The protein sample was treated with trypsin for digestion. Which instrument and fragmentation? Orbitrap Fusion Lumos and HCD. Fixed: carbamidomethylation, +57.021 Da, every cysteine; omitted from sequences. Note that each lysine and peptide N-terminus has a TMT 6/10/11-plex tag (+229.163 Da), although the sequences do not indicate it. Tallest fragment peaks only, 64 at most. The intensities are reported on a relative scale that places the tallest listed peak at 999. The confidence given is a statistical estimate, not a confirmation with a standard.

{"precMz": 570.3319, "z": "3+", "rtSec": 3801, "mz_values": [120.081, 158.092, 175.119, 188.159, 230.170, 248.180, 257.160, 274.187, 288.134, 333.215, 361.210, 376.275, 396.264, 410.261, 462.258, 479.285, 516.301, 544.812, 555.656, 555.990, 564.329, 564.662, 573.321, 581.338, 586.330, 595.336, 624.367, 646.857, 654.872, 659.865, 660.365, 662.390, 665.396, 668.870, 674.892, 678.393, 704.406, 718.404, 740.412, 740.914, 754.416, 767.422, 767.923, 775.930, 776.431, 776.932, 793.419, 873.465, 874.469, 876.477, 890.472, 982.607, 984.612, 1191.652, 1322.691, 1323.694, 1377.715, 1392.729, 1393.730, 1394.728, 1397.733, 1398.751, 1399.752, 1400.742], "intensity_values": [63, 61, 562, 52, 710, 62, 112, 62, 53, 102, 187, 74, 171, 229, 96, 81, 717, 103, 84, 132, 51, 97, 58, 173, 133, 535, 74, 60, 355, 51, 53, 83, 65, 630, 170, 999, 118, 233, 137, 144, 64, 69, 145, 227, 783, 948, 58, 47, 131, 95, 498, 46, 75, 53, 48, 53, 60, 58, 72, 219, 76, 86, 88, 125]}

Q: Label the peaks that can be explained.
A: y1 175.119, y2 274.187, y6 678.393, y7 793.419, y8 890.472, y9^2 624.367, y10^2 674.892, b1 361.210, b2 462.258, b3^2 410.261, b5^2 516.301, b6^2 544.812, b7^2 595.336, b8^2 668.870, b9^2 718.404, y1-17 158.092, y2-17 257.160, b7-18^2 586.330, b8-18^2 659.865, a1 333.215, p-18^3 564.329, p-17^3 564.662, Imm-F 120.081, whole tag 230.170, b8-18^2 13C 660.365

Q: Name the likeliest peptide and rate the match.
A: MTKPDGTFVVR
Confidence: 99%